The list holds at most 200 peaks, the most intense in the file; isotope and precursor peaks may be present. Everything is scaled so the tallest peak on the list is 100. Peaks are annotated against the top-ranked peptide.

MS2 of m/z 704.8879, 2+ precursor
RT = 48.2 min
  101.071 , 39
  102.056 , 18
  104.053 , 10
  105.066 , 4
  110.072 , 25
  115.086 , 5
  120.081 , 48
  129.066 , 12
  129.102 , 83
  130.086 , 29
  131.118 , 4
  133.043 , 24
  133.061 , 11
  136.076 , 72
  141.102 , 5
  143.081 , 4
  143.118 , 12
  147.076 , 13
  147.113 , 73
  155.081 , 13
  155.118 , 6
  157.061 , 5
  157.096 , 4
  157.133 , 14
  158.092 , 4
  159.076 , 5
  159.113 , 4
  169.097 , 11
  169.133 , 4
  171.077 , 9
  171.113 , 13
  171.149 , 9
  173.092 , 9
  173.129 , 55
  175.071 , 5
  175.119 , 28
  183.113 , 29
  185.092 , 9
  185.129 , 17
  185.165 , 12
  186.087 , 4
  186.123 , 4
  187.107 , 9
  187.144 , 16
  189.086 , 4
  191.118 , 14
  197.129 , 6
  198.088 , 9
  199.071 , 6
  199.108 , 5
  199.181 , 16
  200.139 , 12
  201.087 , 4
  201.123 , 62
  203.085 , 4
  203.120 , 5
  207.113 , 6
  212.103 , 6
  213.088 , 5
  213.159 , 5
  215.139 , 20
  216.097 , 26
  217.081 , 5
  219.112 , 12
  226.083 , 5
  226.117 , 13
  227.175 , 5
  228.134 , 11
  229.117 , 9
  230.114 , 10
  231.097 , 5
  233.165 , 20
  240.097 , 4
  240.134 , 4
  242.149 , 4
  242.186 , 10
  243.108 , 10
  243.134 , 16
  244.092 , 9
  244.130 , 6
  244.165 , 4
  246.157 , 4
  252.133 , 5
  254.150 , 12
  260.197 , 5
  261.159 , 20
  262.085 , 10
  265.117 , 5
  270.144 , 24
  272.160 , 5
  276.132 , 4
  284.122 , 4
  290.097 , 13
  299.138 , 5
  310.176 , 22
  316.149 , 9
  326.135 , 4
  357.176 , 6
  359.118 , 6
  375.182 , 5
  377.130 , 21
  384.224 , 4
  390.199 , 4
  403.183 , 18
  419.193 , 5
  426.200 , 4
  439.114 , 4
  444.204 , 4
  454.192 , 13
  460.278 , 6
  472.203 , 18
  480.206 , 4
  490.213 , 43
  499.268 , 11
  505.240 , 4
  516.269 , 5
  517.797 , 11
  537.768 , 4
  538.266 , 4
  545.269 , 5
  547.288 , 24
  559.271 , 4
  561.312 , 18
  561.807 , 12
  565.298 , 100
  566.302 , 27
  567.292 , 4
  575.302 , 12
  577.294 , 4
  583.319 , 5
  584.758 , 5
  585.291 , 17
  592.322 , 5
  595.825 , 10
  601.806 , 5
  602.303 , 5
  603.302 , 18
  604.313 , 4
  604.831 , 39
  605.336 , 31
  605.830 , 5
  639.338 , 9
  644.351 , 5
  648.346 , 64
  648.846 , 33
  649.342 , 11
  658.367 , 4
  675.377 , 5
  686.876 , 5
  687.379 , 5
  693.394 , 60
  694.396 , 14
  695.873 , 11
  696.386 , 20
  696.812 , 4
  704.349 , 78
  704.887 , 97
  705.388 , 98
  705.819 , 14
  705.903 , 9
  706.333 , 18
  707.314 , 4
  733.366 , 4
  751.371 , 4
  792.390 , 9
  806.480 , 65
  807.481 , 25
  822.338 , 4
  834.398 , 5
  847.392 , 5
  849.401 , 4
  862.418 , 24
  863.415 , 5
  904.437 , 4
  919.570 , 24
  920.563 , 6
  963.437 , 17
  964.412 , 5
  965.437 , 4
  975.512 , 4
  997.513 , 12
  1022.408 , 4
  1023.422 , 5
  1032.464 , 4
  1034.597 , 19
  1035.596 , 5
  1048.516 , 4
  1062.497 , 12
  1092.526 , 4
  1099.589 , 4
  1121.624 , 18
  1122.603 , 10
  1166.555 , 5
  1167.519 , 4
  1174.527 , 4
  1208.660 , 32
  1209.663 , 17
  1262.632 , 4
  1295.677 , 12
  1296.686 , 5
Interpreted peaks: y1 +K (147.11) | y2 +Y (310.18) | y5 +PSA (565.30) | y6 +K (693.39) | y7 +I (806.48) | y8 +I (919.57) | y8(2+) (460.28) | y9 +D (1034.60) | y9(2+) (517.80) | y10 +S (1121.62) | y10(2+) (561.31) | y11 +S (1208.66) | y11(2+) (604.83) | y12 +S (1295.68) | y12(2+) (648.35) | b2 +LS (201.12) | b4 +SS (375.18) | b5 +D (490.21) | b6 +I (603.30) | b11 (1099.59) | y1-H2O (129.10) | y1-NH3 (130.09) | y5-H2O (547.29) | y6-H2O (675.38) | y11-H2O(2+) (595.83) | y12-H2O(2+) (639.34) | b2-H2O (183.11) | b3-H2O (270.14) | b4-H2O (357.18) | b5-H2O (472.20) | b6-H2O (585.29) | a2 (173.13) | a6 (575.30) | parent-H2O(2+) (695.87) | parent-NH3(2+) (696.39) | parent(2+) (704.89) | internal SS-CO (147.08) | internal SS-H2O (157.06) | internal PS-CO (157.10) | internal SA (159.08) | internal SS (175.07) | internal PS (185.09) | internal II-CO (199.18) | internal II (227.18) | internal DI (229.12) | internal IK (242.19) | internal SSD (290.10) | internal SDI (316.15) | internal SSSD (377.13) | internal KPSA (384.22) | internal SSDI (403.18) | internal PSAY (419.19) | imm(Y) (136.08) | y5 isotope (566.30) | y11(2+) isotope (605.34) | y12(2+) isotope (648.85) | y12(2+) 2nd isotope (649.34) | y6 isotope (694.40) | parent(2+) isotope (705.39) | y7 isotope (807.48) | y9 isotope (1035.60) | y11 isotope (1209.66) | y12 isotope (1296.69)
Peptide candidates: {"LSSSDIIKPSAYK": "99%"}
Molecular formula: C63H105N15O21; Calculated monoisotopic mass: 1407.7609 Da; Error: +0.2 ppm; Matched intensity: 57%; Bond coverage: 10 of 12; Protein's organism: Giardia intestinalis; Order taken from the database: P9-A11

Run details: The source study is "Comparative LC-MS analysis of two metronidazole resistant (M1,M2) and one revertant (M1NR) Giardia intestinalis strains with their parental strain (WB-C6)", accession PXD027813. Source species: Giardia lamblia ATCC 50803. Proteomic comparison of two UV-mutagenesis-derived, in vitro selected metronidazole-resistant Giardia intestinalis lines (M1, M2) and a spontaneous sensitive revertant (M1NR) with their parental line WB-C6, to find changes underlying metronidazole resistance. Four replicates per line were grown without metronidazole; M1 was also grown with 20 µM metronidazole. Sample details: material: trophozoite cells; medium: TYI-S-33; strain: WB-C6; genotype: parental, metronidazole sensitive. Proteins were digested with trypsin. Instrument used: Q Exactive Plus. Fragmentation used: HCD.